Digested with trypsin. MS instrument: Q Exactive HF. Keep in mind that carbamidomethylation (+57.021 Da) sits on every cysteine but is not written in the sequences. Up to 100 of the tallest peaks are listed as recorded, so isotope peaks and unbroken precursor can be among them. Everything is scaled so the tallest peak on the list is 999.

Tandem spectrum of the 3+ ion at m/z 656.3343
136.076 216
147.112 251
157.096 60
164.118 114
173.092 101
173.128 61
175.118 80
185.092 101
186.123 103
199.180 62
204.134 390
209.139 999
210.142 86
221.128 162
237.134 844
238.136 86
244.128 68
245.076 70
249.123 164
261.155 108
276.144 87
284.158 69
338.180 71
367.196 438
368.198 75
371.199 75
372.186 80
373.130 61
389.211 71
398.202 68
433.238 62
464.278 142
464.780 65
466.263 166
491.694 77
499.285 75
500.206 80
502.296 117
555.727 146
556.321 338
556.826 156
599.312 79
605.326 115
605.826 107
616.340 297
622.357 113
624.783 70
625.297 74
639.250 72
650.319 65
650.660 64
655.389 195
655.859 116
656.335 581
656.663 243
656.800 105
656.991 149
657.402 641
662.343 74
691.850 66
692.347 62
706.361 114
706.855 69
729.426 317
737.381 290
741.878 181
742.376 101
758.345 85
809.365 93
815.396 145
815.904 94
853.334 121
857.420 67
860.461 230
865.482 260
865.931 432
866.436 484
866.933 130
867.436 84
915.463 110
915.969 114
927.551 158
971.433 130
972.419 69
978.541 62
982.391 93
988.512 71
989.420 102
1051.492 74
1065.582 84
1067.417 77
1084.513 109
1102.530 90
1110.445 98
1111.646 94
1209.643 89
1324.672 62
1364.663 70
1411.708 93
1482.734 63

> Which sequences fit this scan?
HVTFASDGSSIKDGVVYGK
Match probability: 99%

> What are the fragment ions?
136.076 immonium Y, 147.112 y1, 157.096 int(GV), 186.123 y2-H2O, 204.134 y2, 209.139 a2, 210.142 a2+i, 221.128 int(TF-CO), 237.134 b2, 238.136 b2+i, 244.128 int(KD), 249.123 int(TF), 338.180 b3, 367.196 y3, 368.198 y3+i, 433.238 y8^2, 466.263 y4, 605.326 y12^2, 605.826 y12^2+i, 622.357 y6, 625.297 b6-H2O, 650.319 precursor-H2O^3, 656.335 precursor^3, 706.361 y14^2, 737.381 y7, 741.878 y15^2, 742.376 y15^2+i, 758.345 b7, 815.396 y16^2, 815.904 y16^2+i, 857.420 y17-NH3^2, 865.482 y8, 865.931 y17^2, 866.436 y17^2+i, 866.933 y17^2+2i, 867.436 y17^2+3i, 915.463 y18^2, 915.969 y18^2+i, 971.433 b10-H2O, 989.420 b10, 1065.582 y10, 1084.513 b11-H2O, 1102.530 b11, 1209.643 y12, 1324.672 y13, 1411.708 y14, 1482.734 y15
Further peaks fit a co-eluting peptide: M[+15.9949]SM[+15.9949]KEVDEQMLNIQNK, charge 3, m/z 657.31; its peaks: 261.155 y2, 389.211 y3, 502.296 y4, 616.340 y5, 639.250 b5, 729.426 y6, 860.461 y7, 1110.445 b9